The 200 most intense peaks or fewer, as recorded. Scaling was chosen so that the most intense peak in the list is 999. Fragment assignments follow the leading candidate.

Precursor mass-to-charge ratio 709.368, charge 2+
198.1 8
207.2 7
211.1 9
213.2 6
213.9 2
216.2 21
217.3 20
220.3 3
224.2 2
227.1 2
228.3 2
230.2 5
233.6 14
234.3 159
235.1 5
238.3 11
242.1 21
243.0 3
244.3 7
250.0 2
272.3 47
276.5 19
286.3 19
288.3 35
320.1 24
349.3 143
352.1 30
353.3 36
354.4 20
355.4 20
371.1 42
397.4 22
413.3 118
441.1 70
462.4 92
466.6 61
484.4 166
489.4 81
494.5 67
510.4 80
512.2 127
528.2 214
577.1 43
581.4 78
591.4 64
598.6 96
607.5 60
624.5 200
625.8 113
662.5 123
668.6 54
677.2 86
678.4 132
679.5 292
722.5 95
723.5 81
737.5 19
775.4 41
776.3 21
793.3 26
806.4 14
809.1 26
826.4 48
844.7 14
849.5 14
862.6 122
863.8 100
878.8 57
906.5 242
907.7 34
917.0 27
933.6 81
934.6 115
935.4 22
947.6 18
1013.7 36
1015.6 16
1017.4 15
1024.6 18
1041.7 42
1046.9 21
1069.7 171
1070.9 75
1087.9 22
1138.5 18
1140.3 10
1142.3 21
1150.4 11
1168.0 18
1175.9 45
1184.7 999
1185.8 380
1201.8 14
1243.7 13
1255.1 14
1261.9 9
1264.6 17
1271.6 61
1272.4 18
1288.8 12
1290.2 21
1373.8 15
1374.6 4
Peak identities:
1184.7 b10
1185.8 b10 iso1
679.5 b6-NH3
906.5 b8
1069.7 b9
484.4 b4
234.3 y2
349.3 y3
678.4 b6-H2O
512.2 y4
934.6 y8
722.5 y6
581.4 b5
1070.9 b9 iso1
607.5 y5-H2O
668.6 a6
272.3 b2
1041.7 a9
775.4 b7-H2O
353.3 b3-H2O
907.7 b8 iso1
776.3 b7-H2O iso1
216.2 y2-H2O
Assignment: RDVLPDPIYN(deam)SK
Assignment confidence: 0.99
Other candidates: nothing close
Elemental formula: C63H100N16O21; Calculated mass: 1416.7249 Da; Matched intensity: 54%; Source protein: Small ribosomal subunit protein uS7 (rpsG, P21469); Species: Bacillus subtilis; Order not shown by the fragments: R1-D2, V3-L4, P7-I8, S11-K12

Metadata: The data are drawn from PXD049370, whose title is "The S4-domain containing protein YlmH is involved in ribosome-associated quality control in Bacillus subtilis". organism=Bacillus subtilis subsp. subtilis str. 168. The study looks for new ribosome rescue factors in Bacillus subtilis and identifies YlmH as a ribosome-associated quality control factor. Proteomics of anti-FLAG pull-downs (YlmH-FLAG, other tagged proteins and an untagged control) confirmed that YlmH co-purifies with 50S ribosomal subunit proteins. Experimental condition: strain: 168; material: cells; medium: LB; extract: anti-FLAG affinity pull-down, in-gel tryptic digest. Protease used: trypsin. Mass spectrometer: Q Exactive Plus. Fragment masses are of low resolution, good to about 0.5 m/z.